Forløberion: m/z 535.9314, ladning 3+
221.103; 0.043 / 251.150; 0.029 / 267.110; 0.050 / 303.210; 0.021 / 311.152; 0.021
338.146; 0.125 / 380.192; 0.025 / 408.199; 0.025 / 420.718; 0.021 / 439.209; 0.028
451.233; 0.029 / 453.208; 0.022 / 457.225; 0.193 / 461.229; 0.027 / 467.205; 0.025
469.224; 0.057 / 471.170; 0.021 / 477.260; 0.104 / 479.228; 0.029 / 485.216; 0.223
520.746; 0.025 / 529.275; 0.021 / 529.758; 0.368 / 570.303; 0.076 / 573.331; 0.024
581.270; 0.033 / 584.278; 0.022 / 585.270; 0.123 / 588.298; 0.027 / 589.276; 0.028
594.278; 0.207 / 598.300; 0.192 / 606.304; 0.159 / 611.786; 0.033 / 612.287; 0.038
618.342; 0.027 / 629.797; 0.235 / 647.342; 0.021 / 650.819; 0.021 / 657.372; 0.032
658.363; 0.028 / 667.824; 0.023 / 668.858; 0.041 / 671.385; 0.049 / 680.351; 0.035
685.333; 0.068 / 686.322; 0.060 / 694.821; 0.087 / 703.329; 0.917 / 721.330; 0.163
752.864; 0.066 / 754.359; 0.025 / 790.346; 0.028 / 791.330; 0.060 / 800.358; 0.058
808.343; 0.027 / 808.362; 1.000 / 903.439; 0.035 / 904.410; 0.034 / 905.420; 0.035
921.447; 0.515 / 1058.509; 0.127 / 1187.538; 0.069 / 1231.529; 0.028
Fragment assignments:
| m/z | ion |
|---|---|
| 251.150 | int(HI) |
| 267.110 | int(EH) |
| 303.210 | y2 |
| 338.146 | int(AEH) |
| 380.192 | int(EHI) |
| 451.233 | int(AEHI) |
| 453.208 | int(HISD) |
| 461.229 | y7++ |
| 469.224 | y11+++ |
| 477.260 | y3 |
| 485.216 | int(FAEH) |
| 520.746 | y8-H2O++ |
| 529.758 | y8++ |
| 585.270 | y9-H2O++ |
| 588.298 | y4-H2O |
| 589.276 | y4-NH3 |
| 594.278 | y9++ |
| 606.304 | y4 |
| 629.797 | y10++ |
| 685.333 | b6 |
| 694.821 | y11-NH3++ |
| 703.329 | y11++ |
| 721.330 | y5 |
| 752.864 | y12++ |
| 790.346 | y6-H2O |
| 791.330 | y6-NH3 |
| 808.362 | y6 |
| 903.439 | y7-H2O |
| 904.410 | y7-NH3 |
| 905.420 | y7-NH3 iso1 |
| 921.447 | y7 |
| 1058.509 | y8 |
| 1187.538 | y9 |
Rank 1: TVFAEHISDEC[Propionamide]KR (confidence 99%)
Modified residues: propionamide on C11
Theoretical neutral mass: 1604.7617 Da
Error: +6.6 ppm
Matched intensity: 79%
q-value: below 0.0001
From protein: Large ribosomal subunit protein uL3 (RPL3, P39023)
Location: 104-116

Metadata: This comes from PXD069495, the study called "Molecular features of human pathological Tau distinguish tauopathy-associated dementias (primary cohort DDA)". Sample from Homo sapiens. The sample: material: cerebral cortex; clinical group: chronic traumatic encephalopathy; extract: sarkosyl-insoluble fraction. The protein sample was treated with trypsin for digestion. Spectra from timsTOF Pro.